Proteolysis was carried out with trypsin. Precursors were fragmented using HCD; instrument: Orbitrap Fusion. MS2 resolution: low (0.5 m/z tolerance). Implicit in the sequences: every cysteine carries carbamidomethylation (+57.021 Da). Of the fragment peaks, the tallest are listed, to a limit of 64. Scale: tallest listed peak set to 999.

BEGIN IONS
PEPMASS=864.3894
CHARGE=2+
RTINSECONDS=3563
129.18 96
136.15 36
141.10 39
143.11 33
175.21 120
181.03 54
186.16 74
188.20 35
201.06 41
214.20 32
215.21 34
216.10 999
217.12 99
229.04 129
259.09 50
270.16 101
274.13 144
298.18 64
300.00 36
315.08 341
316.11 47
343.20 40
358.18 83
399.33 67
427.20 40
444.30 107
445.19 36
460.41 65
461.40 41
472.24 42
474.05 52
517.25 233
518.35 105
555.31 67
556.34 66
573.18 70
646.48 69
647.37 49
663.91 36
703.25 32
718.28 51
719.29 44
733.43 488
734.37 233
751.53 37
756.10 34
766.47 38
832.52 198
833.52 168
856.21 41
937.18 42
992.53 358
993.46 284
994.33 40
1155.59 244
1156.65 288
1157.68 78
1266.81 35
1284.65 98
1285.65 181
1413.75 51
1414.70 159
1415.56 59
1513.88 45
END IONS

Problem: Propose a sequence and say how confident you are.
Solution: TNVEEYCVSEGWVR - 99%

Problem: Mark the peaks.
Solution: 136.15 [imm Y], 175.21 [y1], 188.20 [a2], 216.10 [b2], 274.13 [y2], 298.18 [b3-NH3], 315.08 [b3], 427.20 [b4-NH3], 444.30 [b4], 445.19 [b4 isotope], 460.41 [y3], 517.25 [y4], 518.35 [y4 isotope], 555.31 [b5-H2O], 573.18 [b5], 646.48 [y5], 718.28 [b6-H2O], 733.43 [y6], 734.37 [y6 isotope], 832.52 [y7], 992.53 [y8], 993.46 [y8 isotope], 1155.59 [y9], 1284.65 [y10], 1413.75 [y11]

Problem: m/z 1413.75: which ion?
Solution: The ion observed at m/z 1413.75 is y11. It represents the last 11 residues (EEYCVSEGWVR), charge 1+.

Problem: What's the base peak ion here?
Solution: m/z 216.10 is assigned as b2, that is, the first 2 residues (TN), charge 1+.

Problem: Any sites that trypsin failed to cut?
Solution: No site was missed.